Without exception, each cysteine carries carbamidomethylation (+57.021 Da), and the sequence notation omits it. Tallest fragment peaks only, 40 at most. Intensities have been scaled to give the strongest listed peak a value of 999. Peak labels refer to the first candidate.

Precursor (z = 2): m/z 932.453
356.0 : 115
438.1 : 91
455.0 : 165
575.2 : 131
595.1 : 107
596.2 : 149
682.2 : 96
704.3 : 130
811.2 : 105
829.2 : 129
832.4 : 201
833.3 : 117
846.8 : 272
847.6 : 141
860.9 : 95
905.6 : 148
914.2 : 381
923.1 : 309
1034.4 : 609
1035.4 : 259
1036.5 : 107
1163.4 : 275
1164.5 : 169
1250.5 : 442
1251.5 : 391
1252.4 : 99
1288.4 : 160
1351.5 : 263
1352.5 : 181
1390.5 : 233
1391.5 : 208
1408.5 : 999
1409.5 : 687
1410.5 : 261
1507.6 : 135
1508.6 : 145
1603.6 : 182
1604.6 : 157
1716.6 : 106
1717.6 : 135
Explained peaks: y5 = 575.2, y6 = 704.3, y7 = 832.4, y9 = 1034.4, y10 = 1163.4, y11 = 1250.5, y12 = 1351.5, y13 = 1408.5, y14 = 1507.6, y16^2 = 846.8, b4 = 356.0, b5 = 455.0, b9 = 829.2, b13 = 1288.4, b16 = 1603.6, b17 = 1716.6, y13-H2O = 1390.5, b5-NH3 = 438.1, b7-H2O = 595.1, b7-NH3 = 596.2, b8-H2O = 682.2, prec-H2O^2 = 923.1, y7 M+1 = 833.3, y9 M+1 = 1035.4, y10 M+1 = 1164.5, y11 M+1 = 1251.5, y12 M+1 = 1352.5, y13 M+1 = 1409.5, y14 M+1 = 1508.6, b16 M+1 = 1604.6, b17 M+1 = 1717.6
Call: AVNAVGTSEN(deam)SQESEVIK isolated at M+1 - medium; AVNAVGTSENSQ(deam)ESEVIK isolated at M+1 - very low
Measured neutral mass: 1862.891 Da (M+1 peak)

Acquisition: Enzyme: trypsin. Fragmented using CID. Low-resolution MS/MS; allow 0.5 m/z on fragment masses.